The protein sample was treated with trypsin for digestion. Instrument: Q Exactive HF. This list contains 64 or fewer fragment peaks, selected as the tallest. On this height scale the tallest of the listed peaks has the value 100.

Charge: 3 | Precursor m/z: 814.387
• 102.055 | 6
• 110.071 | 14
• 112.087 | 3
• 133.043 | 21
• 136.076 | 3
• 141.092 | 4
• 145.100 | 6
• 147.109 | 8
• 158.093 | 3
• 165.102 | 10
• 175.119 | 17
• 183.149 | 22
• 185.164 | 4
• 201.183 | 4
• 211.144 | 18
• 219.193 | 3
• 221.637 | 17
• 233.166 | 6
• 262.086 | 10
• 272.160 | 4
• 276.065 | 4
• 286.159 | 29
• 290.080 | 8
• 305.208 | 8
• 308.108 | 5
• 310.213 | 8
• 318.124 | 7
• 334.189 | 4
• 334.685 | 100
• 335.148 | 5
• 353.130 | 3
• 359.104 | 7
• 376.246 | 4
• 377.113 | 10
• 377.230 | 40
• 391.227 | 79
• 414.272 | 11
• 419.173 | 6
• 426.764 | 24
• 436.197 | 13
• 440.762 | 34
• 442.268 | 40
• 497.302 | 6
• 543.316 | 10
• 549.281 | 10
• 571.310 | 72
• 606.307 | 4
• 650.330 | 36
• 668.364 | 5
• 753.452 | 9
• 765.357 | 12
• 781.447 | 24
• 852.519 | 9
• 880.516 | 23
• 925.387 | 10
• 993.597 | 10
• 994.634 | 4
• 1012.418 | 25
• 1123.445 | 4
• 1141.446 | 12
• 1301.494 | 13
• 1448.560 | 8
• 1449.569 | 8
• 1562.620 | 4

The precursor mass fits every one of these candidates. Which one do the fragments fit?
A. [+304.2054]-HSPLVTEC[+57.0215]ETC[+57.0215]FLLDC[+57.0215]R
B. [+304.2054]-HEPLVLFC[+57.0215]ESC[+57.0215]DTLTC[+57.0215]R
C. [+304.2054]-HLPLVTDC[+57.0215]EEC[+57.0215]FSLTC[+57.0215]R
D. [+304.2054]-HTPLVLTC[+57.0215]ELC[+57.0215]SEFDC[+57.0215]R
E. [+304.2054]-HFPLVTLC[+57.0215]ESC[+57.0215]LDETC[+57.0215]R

B, i.e. [+304.2054]-HEPLVLFC[+57.0215]ESC[+57.0215]DTLTC[+57.0215]R. b and y ion matches: 4 for A, 23 for B, 6 for C, 10 for D and 5 for E.

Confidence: firm
Identified fragments: 102.055 imm(E), 110.071 imm(H), 112.087 imm(R-NH3), 133.043 imm(C(cam)), 158.093 y_1-NH3, 175.119 y_1, 183.149 int(PL-CO), 211.144 int(PL), 221.637 b_1²⁺, 262.086 int(TC[+57.0215]), 276.065 int(C[+57.0215]D), 286.159 b_2²⁺, 290.080 int(C[+57.0215]E), 308.108 int(FC[+57.0215]), 310.213 int(PLV), 318.124 y_2-NH3, 334.685 b_3²⁺, 335.148 y_2, 377.113 int(C[+57.0215]ES), 391.227 b_4²⁺, 414.272 a_1, 419.173 y_3-NH3, 436.197 y_3, 440.762 b_5²⁺, 442.268 b_1, 497.302 b_6²⁺, 543.316 a_2, 549.281 y_4, 571.310 b_2, 650.330 y_5, 668.364 b_3, 753.452 a_4, 765.357 y_6, 781.447 b_4, 852.519 a_5, 880.516 b_5, 925.387 y_7, 993.597 b_6, 1012.418 y_8, 1123.445 y_9-H2O, 1141.446 y_9, 1301.494 y_10, 1448.560 y_11, 1449.569 y_11 13C